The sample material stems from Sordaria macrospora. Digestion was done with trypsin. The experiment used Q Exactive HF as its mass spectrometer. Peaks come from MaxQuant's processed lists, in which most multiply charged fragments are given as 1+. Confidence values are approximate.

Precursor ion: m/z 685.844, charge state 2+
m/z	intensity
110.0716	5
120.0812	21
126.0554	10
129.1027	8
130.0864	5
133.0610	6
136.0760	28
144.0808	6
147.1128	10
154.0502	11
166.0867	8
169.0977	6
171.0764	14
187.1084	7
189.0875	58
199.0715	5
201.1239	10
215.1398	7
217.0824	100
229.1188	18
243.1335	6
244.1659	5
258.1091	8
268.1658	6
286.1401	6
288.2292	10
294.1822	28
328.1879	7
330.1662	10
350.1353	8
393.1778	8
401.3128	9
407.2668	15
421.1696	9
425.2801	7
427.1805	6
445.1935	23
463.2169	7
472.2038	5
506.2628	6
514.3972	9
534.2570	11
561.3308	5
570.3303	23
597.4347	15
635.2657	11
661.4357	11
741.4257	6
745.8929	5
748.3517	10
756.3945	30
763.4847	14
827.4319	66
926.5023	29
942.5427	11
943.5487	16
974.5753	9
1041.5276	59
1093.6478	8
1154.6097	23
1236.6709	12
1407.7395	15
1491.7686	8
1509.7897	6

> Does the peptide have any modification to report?
No, none to report.

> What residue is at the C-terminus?
Lysine (K).

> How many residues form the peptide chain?
Length: 12 residues.

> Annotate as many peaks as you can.
mz,ion
147.1128,y1
294.1822,y2
407.2668,y3
570.3303,y4
756.3945,y6
827.4319,y7
926.5023,y8
1041.5276,y9
1154.6097,y10
217.0824,b2
330.1662,b3
445.1935,b4
129.1027,y1-18
130.0864,y1-17
199.0715,b2-18
427.1805,b4-18
189.0875,a2
201.1239,int(ID-28)
215.1398,int(EI-28)
229.1188,int(ID)
243.1335,int(EI)
258.1091,int(AAD)
286.1401,int(DVA)
328.1879,int(IDV)
350.1353,int(ADY)
421.1696,int(AADY)
463.2169,int(ADYL)
120.0812,imm. F
136.0760,imm. Y

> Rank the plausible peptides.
{"SEIDVAADYLFK": "99%"}